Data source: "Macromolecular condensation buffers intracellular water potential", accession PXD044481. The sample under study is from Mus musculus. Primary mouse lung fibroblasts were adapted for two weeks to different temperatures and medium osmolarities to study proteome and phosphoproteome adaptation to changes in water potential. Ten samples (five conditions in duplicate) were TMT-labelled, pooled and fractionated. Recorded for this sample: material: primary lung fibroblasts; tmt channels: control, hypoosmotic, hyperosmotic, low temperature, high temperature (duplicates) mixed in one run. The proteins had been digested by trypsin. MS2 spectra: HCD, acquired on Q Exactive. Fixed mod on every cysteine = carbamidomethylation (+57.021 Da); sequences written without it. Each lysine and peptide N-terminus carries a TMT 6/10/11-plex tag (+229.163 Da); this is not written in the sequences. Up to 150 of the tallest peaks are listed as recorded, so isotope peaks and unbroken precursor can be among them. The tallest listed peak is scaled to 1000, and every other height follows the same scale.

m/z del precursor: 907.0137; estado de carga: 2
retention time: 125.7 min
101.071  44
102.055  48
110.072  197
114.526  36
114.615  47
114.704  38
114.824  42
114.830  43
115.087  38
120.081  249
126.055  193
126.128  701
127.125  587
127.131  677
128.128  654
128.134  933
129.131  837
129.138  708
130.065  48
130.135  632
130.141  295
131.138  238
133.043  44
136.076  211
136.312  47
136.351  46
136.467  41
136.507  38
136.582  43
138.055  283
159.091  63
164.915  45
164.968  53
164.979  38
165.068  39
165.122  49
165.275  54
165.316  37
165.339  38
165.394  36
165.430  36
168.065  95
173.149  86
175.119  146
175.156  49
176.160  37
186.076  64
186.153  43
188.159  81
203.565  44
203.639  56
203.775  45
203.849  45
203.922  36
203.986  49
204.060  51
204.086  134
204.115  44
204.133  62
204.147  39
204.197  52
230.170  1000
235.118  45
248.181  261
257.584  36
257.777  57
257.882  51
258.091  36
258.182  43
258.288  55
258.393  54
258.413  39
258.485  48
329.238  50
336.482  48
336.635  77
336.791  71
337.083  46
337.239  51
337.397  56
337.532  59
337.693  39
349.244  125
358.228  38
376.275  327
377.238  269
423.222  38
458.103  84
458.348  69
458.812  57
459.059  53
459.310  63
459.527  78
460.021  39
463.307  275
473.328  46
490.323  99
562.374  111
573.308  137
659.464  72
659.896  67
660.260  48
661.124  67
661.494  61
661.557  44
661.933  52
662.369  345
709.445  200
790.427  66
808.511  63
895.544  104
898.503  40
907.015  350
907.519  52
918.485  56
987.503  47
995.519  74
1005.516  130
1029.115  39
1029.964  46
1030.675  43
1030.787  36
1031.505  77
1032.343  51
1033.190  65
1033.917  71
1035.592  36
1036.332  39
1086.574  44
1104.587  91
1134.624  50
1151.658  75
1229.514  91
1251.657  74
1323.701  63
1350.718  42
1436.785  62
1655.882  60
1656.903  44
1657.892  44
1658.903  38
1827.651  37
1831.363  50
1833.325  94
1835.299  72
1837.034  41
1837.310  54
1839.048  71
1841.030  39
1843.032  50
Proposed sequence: FLGDQQSVFVSK
Match confidence: 0.99
PTMs: only the fixed ones; Chemical formula: C78[13C]8H135N17[15N]2O23; Backbone bonds with an ion: 10 of 11; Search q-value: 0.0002; Organism: Mus musculus; Order taken from the database: G3-D4
Marked peaks: 376.275 [y1] | 463.307 [y2] | 562.374 [y3] | 709.445 [y4] | 808.511 [y5] | 895.544 [y6] | 1151.658 [y8] | 1323.701 [y10] | 1436.785 [y11] | 377.238 [b1] | 490.323 [b2] | 662.369 [b4] | 790.427 [b5] | 918.485 [b6] | 1005.516 [b7] | 1104.587 [b8] | 1251.657 [b9] | 1350.718 [b10] | 1134.624 [y8-NH3] | 987.503 [b7-H2O] | 1086.574 [b8-H2O] | 349.244 [a1] | 898.503 [precursor-NH3 2+] | 907.015 [precursor 2+] | 101.071 [imm Q] | 120.081 [imm F] | 230.170 [whole tag] | 126.128 [reporter ion] | 127.125 [reporter ion] | 127.131 [reporter ion] | 128.128 [reporter ion] | 128.134 [reporter ion] | 129.131 [reporter ion] | 129.138 [reporter ion] | 130.135 [reporter ion] | 130.141 [reporter ion] | 131.138 [reporter ion] | 907.519 [precursor 2+ isotope]